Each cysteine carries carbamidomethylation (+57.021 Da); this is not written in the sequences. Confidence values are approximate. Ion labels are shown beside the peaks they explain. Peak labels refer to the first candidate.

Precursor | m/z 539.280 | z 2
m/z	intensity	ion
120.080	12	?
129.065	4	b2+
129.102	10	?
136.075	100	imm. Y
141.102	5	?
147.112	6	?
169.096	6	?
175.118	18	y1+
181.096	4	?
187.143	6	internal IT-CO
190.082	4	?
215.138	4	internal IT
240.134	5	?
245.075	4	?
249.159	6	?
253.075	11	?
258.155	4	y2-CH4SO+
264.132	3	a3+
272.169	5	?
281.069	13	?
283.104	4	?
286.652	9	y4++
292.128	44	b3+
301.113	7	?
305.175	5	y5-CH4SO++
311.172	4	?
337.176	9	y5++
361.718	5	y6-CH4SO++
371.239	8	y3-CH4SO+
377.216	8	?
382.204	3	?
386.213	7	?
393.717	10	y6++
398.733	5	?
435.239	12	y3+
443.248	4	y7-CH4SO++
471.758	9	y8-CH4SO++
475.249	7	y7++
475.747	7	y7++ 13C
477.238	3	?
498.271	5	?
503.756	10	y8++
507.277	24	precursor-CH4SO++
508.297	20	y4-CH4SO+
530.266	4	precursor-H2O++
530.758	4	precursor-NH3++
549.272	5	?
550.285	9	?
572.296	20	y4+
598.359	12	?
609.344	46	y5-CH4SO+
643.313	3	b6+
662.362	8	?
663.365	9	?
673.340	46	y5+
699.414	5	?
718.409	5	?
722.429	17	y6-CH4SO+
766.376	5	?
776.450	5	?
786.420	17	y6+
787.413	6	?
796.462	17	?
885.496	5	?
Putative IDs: {"AGYITHLM[+15.9949]R": "99%"}
Mods: oxidation on M8; Formula: C47H76N14O13S; Calculated monoisotopic mass: 1076.5437 Da; Source protein: Small ribosomal subunit protein eS17 (rps-17, O01692); Position in protein: 51-59; Measured neutral mass: 1076.545 Da; Stretches of unproven order: L7-M8

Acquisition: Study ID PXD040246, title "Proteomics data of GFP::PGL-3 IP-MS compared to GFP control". The analysed material came from Caenorhabditis elegans. Embryo extracts incubated with GFP-Trap beads, washed, boiled in SDS buffer, SDS-PAGE and in-gel digestion; nanoLC (C18, 73-min gradient) on Orbitrap Exploris 480 with FAIMS Pro (CV -45/-65), DDA, label-free quantification. The sample: material: embryos; treatment: heat stress (26 °C); extract: GFP-Trap immunoprecipitation. The proteins underwent trypsin digestion. MS instrument: Orbitrap Exploris 480 | fragmentation: HCD.